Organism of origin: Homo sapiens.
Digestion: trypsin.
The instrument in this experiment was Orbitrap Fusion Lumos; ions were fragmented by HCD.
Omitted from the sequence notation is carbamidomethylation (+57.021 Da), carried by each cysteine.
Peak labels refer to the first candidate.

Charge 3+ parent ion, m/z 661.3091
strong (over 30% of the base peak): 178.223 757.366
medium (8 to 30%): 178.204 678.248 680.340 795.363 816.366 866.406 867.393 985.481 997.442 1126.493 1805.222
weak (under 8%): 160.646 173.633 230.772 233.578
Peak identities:
680.340 → y6
795.363 → y7 +D
866.406 → y8 +A
997.442 → y9 +M
1126.493 → y10 +E
757.366 → b7
985.481 → b9 +VE
Ranked matches: {"SK[GG]PGAAMVEMADGYAVDR": "probable, 90%"}
Mods: a diglycine remnant of ubiquitin on K2
Elemental formula: C82H132N24O29S2
Monoisotopic mass: 1980.9033 Da
Precursor mass error: +1.1 ppm
Explained intensity: 43%
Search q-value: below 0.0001
Source protein: Heterogeneous nuclear ribonucleoprotein L (HNRNPL, P14866)
Position in protein: 417-434
Taxon: Homo sapiens
Measured neutral mass: 1980.905 Da
Stretches of unproven order: S1-M7, G13-R18